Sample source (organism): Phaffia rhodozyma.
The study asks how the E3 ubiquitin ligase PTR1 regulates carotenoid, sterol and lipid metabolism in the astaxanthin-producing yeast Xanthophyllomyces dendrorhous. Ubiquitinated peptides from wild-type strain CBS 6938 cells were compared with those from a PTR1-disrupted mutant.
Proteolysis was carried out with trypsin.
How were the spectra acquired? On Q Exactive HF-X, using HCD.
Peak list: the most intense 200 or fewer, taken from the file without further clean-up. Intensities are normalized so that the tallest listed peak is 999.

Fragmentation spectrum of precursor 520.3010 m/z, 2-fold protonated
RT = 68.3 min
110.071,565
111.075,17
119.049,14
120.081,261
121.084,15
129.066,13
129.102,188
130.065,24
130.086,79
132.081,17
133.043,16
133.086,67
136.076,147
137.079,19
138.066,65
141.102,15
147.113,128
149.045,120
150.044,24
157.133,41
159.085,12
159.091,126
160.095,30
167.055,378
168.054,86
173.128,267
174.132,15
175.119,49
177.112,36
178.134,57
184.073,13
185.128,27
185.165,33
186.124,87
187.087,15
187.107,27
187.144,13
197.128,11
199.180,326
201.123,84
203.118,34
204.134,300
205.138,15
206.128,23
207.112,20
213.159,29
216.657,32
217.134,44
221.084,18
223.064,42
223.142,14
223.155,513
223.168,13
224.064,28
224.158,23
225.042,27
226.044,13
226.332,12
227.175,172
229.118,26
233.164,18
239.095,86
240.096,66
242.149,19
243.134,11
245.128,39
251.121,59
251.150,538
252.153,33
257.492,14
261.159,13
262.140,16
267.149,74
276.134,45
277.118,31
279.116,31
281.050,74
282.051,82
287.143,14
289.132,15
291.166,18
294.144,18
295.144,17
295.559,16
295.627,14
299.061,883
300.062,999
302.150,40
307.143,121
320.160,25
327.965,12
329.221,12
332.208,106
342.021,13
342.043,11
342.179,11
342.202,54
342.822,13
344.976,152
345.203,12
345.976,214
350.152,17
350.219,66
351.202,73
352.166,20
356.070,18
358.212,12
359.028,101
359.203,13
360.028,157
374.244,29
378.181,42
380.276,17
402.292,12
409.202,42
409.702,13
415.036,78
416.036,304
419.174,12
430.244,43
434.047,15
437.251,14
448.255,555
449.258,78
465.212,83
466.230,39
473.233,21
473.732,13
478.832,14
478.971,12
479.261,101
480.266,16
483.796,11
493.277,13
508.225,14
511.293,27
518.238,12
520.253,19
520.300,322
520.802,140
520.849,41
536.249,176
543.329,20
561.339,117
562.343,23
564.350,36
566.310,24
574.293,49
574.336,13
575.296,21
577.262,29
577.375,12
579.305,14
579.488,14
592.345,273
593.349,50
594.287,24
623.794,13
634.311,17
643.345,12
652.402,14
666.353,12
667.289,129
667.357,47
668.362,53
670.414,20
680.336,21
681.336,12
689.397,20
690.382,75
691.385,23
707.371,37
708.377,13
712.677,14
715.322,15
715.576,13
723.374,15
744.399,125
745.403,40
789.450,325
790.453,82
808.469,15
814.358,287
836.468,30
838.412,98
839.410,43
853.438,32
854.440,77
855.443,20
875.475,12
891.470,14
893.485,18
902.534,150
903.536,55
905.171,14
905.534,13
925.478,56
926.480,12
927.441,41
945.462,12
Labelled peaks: 147.11 -> y(1)+, 204.13 -> y(2)+, 351.20 -> y(3)+, 448.26 -> y(4)+, 561.34 -> y(5)+, 690.38 -> y(6)+, 789.45 -> y(7)+, 902.53 -> y(8)+, 251.15 -> b(2)+, 350.22 -> b(3)+, 479.26 -> b(4)+, 592.35 -> b(5)+, 689.40 -> b(6)+, 345.20 -> b(6)++, 836.47 -> b(7)+, 893.49 -> b(8)+, 129.10 -> y(1)-H2O+, 130.09 -> y(1)-NH3+, 186.12 -> y(2)-H2O+, 187.11 -> y(2)-NH3+, 430.24 -> y(4)-H2O+, 332.21 -> b(3)-H2O+, 574.34 -> b(5)-H2O+, 875.48 -> b(8)-H2O+, 223.16 -> a(2)+, 564.35 -> a(5)+, 808.47 -> a(7)+, 511.29 -> precursor-H2O++, 520.30 -> precursor++, 302.15 -> PFG internal, 342.20 -> LVE internal, 358.21 -> LPF internal, 110.07 -> imm H, 120.08 -> imm F, 111.08 -> imm H M+1, 121.08 -> imm F M+1, 205.14 -> y(2)+ M+1, 224.16 -> a(2)+ M+1, 252.15 -> b(2)+ M+1, 449.26 -> y(4)+ M+1, 480.27 -> b(4)+ M+1, 520.80 -> precursor++ M+1, 562.34 -> y(5)+ M+1, 593.35 -> b(5)+ M+1, 691.39 -> y(6)+ M+1, 790.45 -> y(7)+ M+1, 903.54 -> y(8)+ M+1
Candidate: HLVELPFGK
Match confidence: 0.99
Alternative assignments: none found
Modifications: none
Molecular formula: C50H78N12O12
Calculated mass: 1038.5862 Da
Intensity explained: 39%
Bonds covered: 8 of 8
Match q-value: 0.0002
Organism: Phaffia rhodozyma
Residues whose order the peaks leave open: none
Probably co-isolated: LLFMASAC[Carbamidomethyl]K, charge 2, m/z 520.77; its peaks: 227.18 -> b(2)+, 307.14 -> y(2)+, 374.24 -> b(3)+, 378.18 -> y(3)+, 465.21 -> y(4)+, 536.25 -> y(5)+, 667.29 -> y(6)+, 814.36 -> y(7)+, 927.44 -> y(8)+